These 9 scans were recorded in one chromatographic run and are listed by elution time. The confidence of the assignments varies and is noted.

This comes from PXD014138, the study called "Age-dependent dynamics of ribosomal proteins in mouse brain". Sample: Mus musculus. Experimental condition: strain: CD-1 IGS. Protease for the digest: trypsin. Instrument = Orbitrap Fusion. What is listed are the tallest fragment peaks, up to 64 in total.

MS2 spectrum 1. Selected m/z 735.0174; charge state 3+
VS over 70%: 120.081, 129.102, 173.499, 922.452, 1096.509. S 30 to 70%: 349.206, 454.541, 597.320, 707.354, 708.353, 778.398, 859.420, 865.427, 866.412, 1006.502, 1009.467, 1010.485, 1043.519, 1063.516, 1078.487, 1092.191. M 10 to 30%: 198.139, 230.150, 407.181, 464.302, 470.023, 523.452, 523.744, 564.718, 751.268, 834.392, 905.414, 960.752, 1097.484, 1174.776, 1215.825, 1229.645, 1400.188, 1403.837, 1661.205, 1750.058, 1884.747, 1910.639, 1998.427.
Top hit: TKSENGLEFTSSGSANTE[Methyl]TTK
Confidence: 0.85
Runners-up: -
Calculated mass: 2202.0288 Da; Backbone bonds with an ion: 10 of 20; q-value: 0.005; Protein match: Non-selective voltage-gated ion channel VDAC1 (Vdac1, Q60932); Observed mass: 2202.030 Da
Fragment assignments: imm. F = 120.081, y1-H2O = 129.102, b2 = 230.150, y3 = 349.206, y6 = 707.354, y7 = 778.398, b8 = 859.420, y8 = 865.427, y9-NH3 = 905.414, y9 = 922.452, b9 = 1006.502, y10 = 1009.467, y11-H2O = 1078.487, y11 = 1096.509

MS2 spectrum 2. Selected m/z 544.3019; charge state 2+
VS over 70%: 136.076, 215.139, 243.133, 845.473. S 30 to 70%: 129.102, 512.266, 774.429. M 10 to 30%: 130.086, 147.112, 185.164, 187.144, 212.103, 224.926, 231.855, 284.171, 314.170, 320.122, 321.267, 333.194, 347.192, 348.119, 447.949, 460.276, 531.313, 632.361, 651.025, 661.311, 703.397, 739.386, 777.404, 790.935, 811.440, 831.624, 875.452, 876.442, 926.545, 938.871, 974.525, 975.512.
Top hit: LEAAATALAT[Formyl]K
Confidence: 0.90
Runners-up: -
Calculated mass: 1086.5921 Da; Backbone bonds with an ion: 8 of 10; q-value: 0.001; Protein match: Large ribosomal subunit protein uL4 (Rpl4, Q9D8E6); Observed mass: 1086.589 Da
Fragment assignments: y1-H2O = 129.102, y1-NH3 = 130.086, y1 = 147.112, a2 = 215.139, b2 = 243.133, b3 = 314.170, y3 = 347.192, y4 = 460.276, y5 = 531.313, y6 = 632.361, y7 = 703.397, y8 = 774.429, y9 = 845.473

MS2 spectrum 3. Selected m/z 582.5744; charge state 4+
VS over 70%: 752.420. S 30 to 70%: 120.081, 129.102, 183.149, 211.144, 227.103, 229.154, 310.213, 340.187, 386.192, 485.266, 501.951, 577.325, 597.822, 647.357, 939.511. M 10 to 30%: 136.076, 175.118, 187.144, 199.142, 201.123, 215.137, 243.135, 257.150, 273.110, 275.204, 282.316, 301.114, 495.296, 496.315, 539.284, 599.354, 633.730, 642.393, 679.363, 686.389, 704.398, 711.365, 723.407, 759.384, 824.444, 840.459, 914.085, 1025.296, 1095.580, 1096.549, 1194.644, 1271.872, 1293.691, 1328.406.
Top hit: IE[Methyl]EVPELPLVVEDKVEGYKK
Confidence: 0.50
Runners-up: IEE[Methyl]VPELPLVVEDKVEGYKK (0.35)
The doubt is over which residue is modified.
Protein match: Large ribosomal subunit protein uL4 (Rpl4, Q9D8E6); Observed mass: 2326.268 Da
Fragment assignments (top candidate): y1-H2O = 129.102, imm. Y = 136.076, int. LP-CO = 183.149, int. LP = 211.144, int. EL-CO = 215.137, int. PE = 227.103, a2 = 229.154, int. EL = 243.135, b2 = 257.150, int. E[Methyl]E = 273.110, y2 = 275.204, int. PLV = 310.213, int. PEL = 340.187, b3 = 386.192, b4 = 485.266, y4 = 495.296, y13+++ = 501.951, y9-H2O++ = 539.284, y10++ = 597.822, y11++ = 647.357, b6 = 711.365, y6 = 723.407, y13++ = 752.420, b7 = 824.444, y9 = 1095.580, y10 = 1194.644, y11 = 1293.691

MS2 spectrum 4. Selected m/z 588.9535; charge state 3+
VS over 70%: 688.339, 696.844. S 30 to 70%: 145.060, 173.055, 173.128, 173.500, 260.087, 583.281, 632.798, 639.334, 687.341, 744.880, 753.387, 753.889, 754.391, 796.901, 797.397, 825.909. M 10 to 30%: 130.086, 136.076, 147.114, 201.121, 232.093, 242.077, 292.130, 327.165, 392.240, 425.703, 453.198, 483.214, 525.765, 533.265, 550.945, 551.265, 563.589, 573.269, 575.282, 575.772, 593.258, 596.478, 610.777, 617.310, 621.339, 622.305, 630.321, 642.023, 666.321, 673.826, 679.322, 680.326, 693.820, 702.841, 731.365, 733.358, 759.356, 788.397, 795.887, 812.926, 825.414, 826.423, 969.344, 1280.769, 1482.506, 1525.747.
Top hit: DGSIDLVINLPNNNTK with a calcium ion in place of two protons (+37.947 Da) (unlocalised)
Confidence: 0.40
Runners-up: -
Observed mass: 1763.839 Da
Fragment assignments: y1-NH3 = 130.086, a2 = 145.060, y1 = 147.114, b2 = 173.055, a3 = 232.093, b3-H2O = 242.077, b3 = 260.087, y5-NH3 = 573.269, parent-NH3+++ = 583.281, y6 = 687.341, y12++ = 696.844, y13-NH3++ = 744.880, y13++ = 753.387, y13++ M+1 = 753.889, y13++ M+2 = 754.391, y14-NH3++ = 788.397, y14++ = 796.901, y14++ M+1 = 797.397, y15++ = 825.414

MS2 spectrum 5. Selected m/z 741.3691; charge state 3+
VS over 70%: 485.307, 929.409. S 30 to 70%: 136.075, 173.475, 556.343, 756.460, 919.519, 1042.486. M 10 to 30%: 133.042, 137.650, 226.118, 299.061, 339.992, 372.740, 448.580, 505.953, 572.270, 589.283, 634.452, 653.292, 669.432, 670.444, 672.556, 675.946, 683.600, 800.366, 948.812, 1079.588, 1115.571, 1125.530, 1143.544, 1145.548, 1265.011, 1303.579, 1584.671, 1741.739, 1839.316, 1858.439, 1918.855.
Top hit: GN[Ammonia-loss]DQVRFELTC[Carbamidomethyl]YSLAPQIK
Confidence: 0.50
Runners-up: GNDQ[Ammonia-loss]VRFELTC[Carbamidomethyl]YSLAPQIK (0.20)
The doubt is over which residue is modified.
Observed mass: 2221.085 Da
Fragment assignments (top candidate): imm. C(cam) = 133.042, imm. Y = 136.075, int. PQ = 226.118, y4 = 485.307, y5 = 556.343, b10++ = 572.270, b6 = 653.292, y6 = 669.432, y7 = 756.460, b7 = 800.366, y8 = 919.519, b8 = 929.409, b9 = 1042.486, b10-H2O = 1125.530, b10 = 1143.544, b11 = 1303.579

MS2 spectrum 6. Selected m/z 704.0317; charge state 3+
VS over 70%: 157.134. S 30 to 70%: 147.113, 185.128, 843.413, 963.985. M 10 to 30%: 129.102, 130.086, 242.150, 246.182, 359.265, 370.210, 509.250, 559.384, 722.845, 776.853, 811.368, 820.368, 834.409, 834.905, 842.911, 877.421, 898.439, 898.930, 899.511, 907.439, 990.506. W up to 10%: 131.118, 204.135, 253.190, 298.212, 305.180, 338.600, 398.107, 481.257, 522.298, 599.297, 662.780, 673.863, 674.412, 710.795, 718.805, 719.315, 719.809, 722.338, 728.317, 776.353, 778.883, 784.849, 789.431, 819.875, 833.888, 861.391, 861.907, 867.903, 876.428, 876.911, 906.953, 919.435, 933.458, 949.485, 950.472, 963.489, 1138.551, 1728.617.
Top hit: AILQQLGLNSTC[Carbamidomethyl]DDSILVK and a sodium ion in place of a proton (+21.982 Da), position not fixed by the fragments
Confidence: 0.90
Runners-up: -
Protein match: Hexokinase-1 (Hk1, P17710); Observed mass: 2109.073 Da
Fragment assignments: y1-H2O = 129.102, y1-NH3 = 130.086, y1 = 147.113, a2 = 157.134, b2 = 185.128, y2 = 246.182, b3 = 298.212, y3 = 359.265, int. LQQ = 370.210, y5 = 559.384, y6 = 674.412, y13++ = 722.338, y13++ M+1 = 722.845, y14++ = 778.883, y15-NH3++ = 834.409, y15-NH3++ M+1 = 834.905, y15++ = 842.911, y16-NH3++ = 898.439, y16++ = 906.953, y17++ = 963.489

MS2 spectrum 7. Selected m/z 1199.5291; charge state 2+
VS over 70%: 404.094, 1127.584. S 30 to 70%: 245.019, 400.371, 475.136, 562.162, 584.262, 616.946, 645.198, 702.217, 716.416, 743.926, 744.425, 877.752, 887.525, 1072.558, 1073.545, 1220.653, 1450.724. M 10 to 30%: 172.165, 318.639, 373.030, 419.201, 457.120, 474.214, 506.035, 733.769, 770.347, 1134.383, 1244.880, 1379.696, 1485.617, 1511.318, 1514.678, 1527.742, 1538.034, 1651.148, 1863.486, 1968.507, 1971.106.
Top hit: C[Pyro-carbamidomethyl]EMASTGEVAC[Carbamidomethyl]FGEGIHTAFLK
Confidence: 0.35
Runners-up: -
Observed mass: 2397.044 Da
Fragment assignments: b3 = 404.094, b4-H2O = 457.120, b4 = 475.136, b5 = 562.162, b6-H2O = 645.198, b7-H2O = 702.217, y6 = 716.416, y10 = 1072.558, y12 = 1379.696, y13 = 1450.724

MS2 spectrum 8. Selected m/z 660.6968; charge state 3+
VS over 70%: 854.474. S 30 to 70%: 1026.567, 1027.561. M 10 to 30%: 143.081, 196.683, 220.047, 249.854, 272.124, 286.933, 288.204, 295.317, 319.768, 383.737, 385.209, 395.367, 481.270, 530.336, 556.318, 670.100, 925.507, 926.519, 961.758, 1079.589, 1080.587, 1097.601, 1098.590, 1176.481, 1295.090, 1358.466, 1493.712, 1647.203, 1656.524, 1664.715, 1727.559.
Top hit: AAELIANSLATAGD[Dehydrated]GLIELR
Confidence: 0.35
Runners-up: -
Observed mass: 1979.069 Da
Fragment assignments: b2 = 143.081, b3 = 272.124, y2 = 288.204, b4 = 385.209, y4 = 530.336, y8 = 854.474, y9 = 925.507, y10 = 1026.567, y11-H2O = 1079.589, y11-NH3 = 1080.587, y11 = 1097.601

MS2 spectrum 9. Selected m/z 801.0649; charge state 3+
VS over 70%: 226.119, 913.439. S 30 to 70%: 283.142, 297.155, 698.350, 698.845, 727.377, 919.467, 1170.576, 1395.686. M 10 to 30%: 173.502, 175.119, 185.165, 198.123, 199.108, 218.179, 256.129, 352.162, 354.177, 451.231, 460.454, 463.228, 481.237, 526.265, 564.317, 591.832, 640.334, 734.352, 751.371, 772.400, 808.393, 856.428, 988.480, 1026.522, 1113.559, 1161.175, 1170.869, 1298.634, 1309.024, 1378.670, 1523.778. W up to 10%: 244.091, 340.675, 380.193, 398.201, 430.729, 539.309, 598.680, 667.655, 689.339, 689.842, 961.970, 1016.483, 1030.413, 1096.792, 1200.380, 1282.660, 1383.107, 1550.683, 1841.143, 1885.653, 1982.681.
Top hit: [Formyl]-VAGPQPAQTGAPQGSLGEYLFER
Confidence: 0.85
Runners-up: -
Calculated mass: 2400.1710 Da; Backbone bonds with an ion: 14 of 22; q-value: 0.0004; Observed mass: 2400.173 Da
Fragment assignments: y1 = 175.119, b2 = 199.108, y3++ = 226.119, b3 = 256.129, int. GPQ = 283.142, int. QPA = 297.155, int. AGPQ = 354.177, int. GPQP = 380.193, int. PAQT = 398.201, y3 = 451.231, b5-H2O = 463.228, b5 = 481.237, int. PAQTGA = 526.265, y4 = 564.317, y12-H2O++ = 689.339, y12-NH3++ = 689.842, y12++ = 698.350, y12++ M+1 = 698.845, y5 = 727.377, y6 = 856.428, y7 = 913.439, b11-H2O = 988.480, y19-NH3++ = 1016.483, y8 = 1026.522, y9 = 1113.559, y10 = 1170.576, y11 = 1298.634, y12-NH3 = 1378.670, y12 = 1395.686